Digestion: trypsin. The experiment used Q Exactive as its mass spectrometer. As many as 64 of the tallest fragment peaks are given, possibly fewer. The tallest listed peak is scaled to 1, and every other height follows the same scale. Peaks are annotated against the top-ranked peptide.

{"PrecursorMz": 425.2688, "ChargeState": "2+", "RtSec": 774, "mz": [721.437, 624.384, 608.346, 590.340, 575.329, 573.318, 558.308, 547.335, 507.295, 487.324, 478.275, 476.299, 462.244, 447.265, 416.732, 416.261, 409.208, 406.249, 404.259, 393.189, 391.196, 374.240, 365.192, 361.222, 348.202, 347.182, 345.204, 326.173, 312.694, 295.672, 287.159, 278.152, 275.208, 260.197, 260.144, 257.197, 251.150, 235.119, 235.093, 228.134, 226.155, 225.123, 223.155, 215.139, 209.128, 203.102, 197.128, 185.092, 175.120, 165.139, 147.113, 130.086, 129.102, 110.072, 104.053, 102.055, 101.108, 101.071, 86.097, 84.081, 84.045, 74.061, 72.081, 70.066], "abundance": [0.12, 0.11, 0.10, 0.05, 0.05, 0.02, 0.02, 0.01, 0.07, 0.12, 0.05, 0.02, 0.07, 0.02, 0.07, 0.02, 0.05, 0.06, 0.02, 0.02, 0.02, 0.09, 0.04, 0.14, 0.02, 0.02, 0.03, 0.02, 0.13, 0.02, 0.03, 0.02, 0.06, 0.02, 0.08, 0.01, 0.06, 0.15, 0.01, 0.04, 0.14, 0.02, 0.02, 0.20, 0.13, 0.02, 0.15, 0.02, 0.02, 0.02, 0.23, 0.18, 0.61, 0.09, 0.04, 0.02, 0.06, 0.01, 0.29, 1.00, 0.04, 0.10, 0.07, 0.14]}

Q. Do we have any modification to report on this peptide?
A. No modifications to list.

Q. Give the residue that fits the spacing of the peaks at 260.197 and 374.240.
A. The peaks are 114.043 apart, matching asparagine (N) with residue mass 114.043.

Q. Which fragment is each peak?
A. y1 (147.113) | y2 (260.197) | y3 (374.240) | y4 (487.324) | y5 (624.384) | y5++ (312.694) | y6 (721.437) | y6++ (361.222) | b2 (226.155) | b4 (476.299) | b5 (590.340) | b5++ (295.672) | y1-H2O (129.102) | y1-NH3 (130.086) | b2-NH3 (209.128) | b3-H2O (345.204) | b5-NH3 (573.318) | b5-NH3++ (287.159) | a1 (101.108) | p-H2O++ (416.261) | int PHL (348.202) | int HLN (365.192) | int PHLN (462.244) | int HLNI (478.275) | int PHLNI (575.329) | imm P (70.066) | imm K-NH3 (84.081) | imm L/I (86.097) | imm H (110.072)

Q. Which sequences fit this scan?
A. KPHLNIK - 0.99

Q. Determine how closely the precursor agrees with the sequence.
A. The theoretical m/z is 425.2689, which gives an error of -0.2 ppm.

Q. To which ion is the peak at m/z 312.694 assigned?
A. The signal at m/z 312.694 is annotated y5++: the last 5 residues (HLNIK), charge 2+.

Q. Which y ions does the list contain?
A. y1, y2, y3, y4, y5 and y6.

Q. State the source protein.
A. Transglutaminase-like domain-containing protein (DPMN_092278, A0A9D4L232), residues 674 to 680; the same sequence is also encoded elsewhere (other genes: 1).